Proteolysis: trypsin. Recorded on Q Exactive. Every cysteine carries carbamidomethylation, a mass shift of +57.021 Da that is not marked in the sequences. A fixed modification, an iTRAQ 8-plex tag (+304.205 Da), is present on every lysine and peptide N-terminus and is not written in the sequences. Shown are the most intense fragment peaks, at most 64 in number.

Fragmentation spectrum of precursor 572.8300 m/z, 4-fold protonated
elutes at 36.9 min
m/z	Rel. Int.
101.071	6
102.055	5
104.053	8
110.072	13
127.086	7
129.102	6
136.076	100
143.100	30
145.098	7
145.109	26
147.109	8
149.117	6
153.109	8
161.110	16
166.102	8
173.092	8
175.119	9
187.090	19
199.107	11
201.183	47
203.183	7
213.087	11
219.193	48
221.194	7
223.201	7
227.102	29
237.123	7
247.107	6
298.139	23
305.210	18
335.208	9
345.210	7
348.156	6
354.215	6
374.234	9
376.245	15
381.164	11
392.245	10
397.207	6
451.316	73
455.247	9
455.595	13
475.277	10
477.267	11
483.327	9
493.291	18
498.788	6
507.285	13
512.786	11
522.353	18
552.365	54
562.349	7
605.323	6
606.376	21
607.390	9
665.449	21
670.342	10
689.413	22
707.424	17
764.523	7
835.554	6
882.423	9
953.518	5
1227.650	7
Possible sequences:
  STLTYTAANPEAVITK - 98%
Modified residues: only the fixed ones
Mass error: +1.1 ppm
Explained intensity: 43%
Neutral mass: 2287.291 Da
Stretches of unproven order: Y5-N9, P10-E11
Fragment ions:
451.32	y1
552.37	y2
665.45	y3
764.52	y4
835.55	y5
392.25	b1
493.29	b2
606.38	b3
707.42	b4
1227.65	b9
475.28	b2-H2O
689.41	b4-H2O
953.52	b6-H2O
298.14	int. PEA
397.21	int. PEAV
102.06	Imm-E
136.08	Imm-Y
305.21	tag ion